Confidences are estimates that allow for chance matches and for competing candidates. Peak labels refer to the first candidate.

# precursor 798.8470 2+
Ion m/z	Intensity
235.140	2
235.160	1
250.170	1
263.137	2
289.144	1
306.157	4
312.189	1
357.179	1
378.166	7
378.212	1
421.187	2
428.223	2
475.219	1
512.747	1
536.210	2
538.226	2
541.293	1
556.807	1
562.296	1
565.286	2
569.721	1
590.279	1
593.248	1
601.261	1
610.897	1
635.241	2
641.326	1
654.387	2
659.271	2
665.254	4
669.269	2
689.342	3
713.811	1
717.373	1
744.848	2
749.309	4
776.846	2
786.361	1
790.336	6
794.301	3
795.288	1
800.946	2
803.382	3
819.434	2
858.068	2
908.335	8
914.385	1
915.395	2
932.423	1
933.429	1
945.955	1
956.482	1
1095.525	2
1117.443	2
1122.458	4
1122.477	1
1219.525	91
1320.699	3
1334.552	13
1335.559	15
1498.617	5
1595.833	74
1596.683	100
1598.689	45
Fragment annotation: {"306.157": "y2 +MR", "421.187": "y3 +D", "536.210": "y4 +D", "665.254": "y5 +E", "794.301": "y6 +E", "908.335": "y7 +N", "1122.477": "y8 +K(hib)", "1219.525": "y9 +P", "1334.552": "y10 +D", "749.309": "y11++ +Y", "263.137": "b2 +VY", "378.166": "b3 +D", "475.219": "b4 +P", "689.342": "b5 +K(hib)", "803.382": "b6 +N", "932.423": "b7 +E", "601.261": "y9-H2O++", "659.271": "y10-NH3++", "786.361": "b6-NH3", "915.395": "b7-NH3", "235.140": "a2", "790.336": "prec-NH3++", "1596.683": "prec", "590.279": "internal YDPK(hib)", "933.429": "b7 M+1", "1335.559": "y10 M+1"}
First choice: VYDPK(hib)NEEDDMR
Confidence: fairly high, 90%
Calculated monoisotopic mass: 1595.6774 Da
Precursor mass error: +1.3 ppm
Share of listed intensity explained: 61%
Backbone bonds with an ion: 10 of 11
Protein: Nucleobindin-1 (Nucb1, Q02819)
Position in protein: 275-286
Neutral mass: 1595.679 Da
Order not fixed by the main ion series: M11-R12

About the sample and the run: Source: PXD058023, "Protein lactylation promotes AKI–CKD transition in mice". Organism of origin: Mus musculus. Recorded for this sample: material: kidney. Protein cleavage by trypsin. Spectra from timsTOF Pro. The software merged each recognised isotope cluster into one peak at charge 1.